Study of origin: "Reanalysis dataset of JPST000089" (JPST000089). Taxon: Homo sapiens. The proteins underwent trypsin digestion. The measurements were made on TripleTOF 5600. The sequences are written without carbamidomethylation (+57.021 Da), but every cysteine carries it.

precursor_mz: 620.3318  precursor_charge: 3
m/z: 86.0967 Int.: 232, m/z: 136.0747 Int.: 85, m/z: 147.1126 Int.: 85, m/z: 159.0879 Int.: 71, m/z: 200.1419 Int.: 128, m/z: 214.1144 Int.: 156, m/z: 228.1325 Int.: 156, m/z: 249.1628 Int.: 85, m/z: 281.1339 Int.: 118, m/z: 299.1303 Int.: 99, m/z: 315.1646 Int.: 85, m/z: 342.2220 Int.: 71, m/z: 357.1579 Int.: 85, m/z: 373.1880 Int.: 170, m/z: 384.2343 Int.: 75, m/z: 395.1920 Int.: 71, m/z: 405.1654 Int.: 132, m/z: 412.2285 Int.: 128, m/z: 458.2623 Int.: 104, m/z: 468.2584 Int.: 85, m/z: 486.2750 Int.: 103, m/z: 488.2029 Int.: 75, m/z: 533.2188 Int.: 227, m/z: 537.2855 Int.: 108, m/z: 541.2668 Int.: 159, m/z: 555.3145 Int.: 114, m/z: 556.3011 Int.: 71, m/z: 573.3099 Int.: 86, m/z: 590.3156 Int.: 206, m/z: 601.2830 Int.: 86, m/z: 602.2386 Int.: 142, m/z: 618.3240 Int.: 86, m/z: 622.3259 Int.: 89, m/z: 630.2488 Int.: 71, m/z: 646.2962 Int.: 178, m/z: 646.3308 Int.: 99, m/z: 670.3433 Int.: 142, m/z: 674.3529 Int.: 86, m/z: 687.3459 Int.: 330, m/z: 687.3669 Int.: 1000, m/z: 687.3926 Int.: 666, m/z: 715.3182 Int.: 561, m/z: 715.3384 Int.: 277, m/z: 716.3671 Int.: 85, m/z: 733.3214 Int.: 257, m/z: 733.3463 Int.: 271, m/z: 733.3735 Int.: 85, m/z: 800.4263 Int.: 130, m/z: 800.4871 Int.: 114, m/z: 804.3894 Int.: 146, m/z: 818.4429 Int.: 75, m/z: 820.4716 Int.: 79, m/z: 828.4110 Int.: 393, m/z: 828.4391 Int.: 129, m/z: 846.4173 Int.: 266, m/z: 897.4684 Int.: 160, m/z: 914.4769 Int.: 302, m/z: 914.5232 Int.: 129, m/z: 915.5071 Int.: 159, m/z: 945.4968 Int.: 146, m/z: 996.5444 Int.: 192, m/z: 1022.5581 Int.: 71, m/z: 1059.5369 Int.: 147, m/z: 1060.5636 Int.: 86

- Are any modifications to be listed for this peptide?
  The answer is no.

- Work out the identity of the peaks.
  147.1126 y_1 +K, 590.3156 y_5, 687.3669 y_6 +P, 914.4769 y_8 +NL, 405.1654 b_3 +CPF, 533.2188 b_5 +GA, 646.2962 b_6 +L, 733.3214 b_7 +S, 846.4173 b_8 +I, 945.4968 b_9 +V, 1059.5369 b_10 +N, 670.3433 y_6-NH3, 897.4684 y_8-NH3, 996.5444 y_9-NH3, 555.3145 y_10-NH3²⁺, 715.3182 b_7-H2O, 828.4110 b_8-H2O, 228.1325 int. NL, 315.1646 int. SNL, 373.1880 int. PFGA, 86.0967 imm. L/I

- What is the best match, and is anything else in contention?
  {"CPFGALSIVNLPSNLEK": "98%"}

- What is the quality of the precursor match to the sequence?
  The calculated m/z is 620.3292, so the error is +4.1 ppm.

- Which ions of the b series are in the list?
  b3, b5, b6, b7, b8, b9 and b10.